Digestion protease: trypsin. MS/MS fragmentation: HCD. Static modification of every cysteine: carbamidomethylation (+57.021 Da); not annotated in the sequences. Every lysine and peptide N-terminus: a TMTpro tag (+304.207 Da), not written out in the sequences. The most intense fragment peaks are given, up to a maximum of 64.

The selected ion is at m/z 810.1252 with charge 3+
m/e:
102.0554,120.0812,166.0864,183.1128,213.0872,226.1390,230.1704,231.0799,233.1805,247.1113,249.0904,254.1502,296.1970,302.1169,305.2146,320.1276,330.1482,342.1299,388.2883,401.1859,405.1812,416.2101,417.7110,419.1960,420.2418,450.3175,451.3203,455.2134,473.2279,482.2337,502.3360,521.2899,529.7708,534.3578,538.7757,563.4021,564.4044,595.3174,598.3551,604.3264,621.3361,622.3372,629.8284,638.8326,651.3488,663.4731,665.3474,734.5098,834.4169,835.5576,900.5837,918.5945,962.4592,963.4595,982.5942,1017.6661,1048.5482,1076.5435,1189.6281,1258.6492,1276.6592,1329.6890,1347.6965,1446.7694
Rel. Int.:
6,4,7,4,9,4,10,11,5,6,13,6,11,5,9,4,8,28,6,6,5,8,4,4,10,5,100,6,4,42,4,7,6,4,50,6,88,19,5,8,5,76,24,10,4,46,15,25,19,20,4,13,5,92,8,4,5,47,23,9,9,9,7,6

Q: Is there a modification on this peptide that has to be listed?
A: Yes - oxidation on M12.

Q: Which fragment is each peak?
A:
y1 451.3203
y2 564.4044
y3 663.4731
y4 734.5098
y5 835.5576
y6 982.5942
b1 420.2418
b2 521.2899
b3 622.3372
b5 834.4169
b6 963.4595
b7 1076.5435
b8 1189.6281
b9 1276.6592
b10 1347.6965
b11 1446.7694
y6-64 918.5945
y7-64 1017.6661
b3-18 604.3264
b9-18 1258.6492
b10-18 1329.6890
a7 1048.5482
internal-PD 213.0872
internal-M[Oxidation]T-18 231.0799
internal-VM[Oxidation] 247.1113
internal-M[Oxidation]T 249.0904
internal-M[Oxidation]TA-18 302.1169
internal-M[Oxidation]TA 320.1276
internal-PDE 342.1299
internal-SAVM[Oxidation] 405.1812
internal-AVM[Oxidation]T 419.1960
internal-PDEL 455.2134
imm(E) 102.0554
cleaved tag 305.2146

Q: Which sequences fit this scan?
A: DTTPDELLSAVM[Oxidation]TAVLK 99%

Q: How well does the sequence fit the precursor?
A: From the calculated m/z, 810.1215, an error of +4.5 ppm follows.